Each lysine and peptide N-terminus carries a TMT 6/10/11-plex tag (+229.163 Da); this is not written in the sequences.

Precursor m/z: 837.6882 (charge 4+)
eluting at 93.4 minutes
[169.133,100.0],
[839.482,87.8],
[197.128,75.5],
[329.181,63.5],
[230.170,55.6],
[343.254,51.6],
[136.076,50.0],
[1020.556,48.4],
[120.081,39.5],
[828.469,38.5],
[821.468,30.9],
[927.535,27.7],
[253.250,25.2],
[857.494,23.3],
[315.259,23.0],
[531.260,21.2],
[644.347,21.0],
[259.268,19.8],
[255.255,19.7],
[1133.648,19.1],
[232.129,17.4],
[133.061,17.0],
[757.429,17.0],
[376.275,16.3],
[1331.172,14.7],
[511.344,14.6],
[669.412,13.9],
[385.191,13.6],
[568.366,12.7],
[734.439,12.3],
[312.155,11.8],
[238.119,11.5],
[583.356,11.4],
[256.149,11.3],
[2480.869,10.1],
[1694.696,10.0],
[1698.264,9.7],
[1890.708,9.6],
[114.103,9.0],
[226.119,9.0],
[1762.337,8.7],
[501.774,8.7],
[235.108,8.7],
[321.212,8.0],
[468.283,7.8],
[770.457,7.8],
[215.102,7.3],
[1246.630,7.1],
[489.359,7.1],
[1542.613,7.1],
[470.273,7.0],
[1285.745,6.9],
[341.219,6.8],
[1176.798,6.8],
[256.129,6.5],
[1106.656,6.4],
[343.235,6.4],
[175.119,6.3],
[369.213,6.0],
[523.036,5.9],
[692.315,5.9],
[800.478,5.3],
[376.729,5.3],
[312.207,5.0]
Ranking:
#1 IPAGTTSYLVNQDDEEDLRVVDFVIPVN [strong]
Matched intensity: 60%; Bond coverage: 11 of 27; Neutral mass: 3346.724 Da
Labelled peaks:
ion	m/z
PV-CO internal	169.133
b7-H2O	839.482
PV internal	197.128
y3	329.181
cleaved tag	230.170
b1	343.254
Y immonium	136.076
b8	1020.556
F immonium	120.081
b7	857.494
a1	315.259
b9	1133.648
y2	232.129
y1	133.061
b3	511.344
b5	669.412
b4	568.366
y3-NH3	312.155
PAG internal	226.119
b6	770.457
y2-NH3	215.102
RVVD internal	470.273

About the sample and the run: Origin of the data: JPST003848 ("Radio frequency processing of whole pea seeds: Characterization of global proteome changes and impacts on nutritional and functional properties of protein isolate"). This sample is of Lathyrus oleraceus subsp. oleraceus origin. Conditions of this sample: material: seed protein isolate. Proteolysis: trypsin. The instrument was Q Exactive.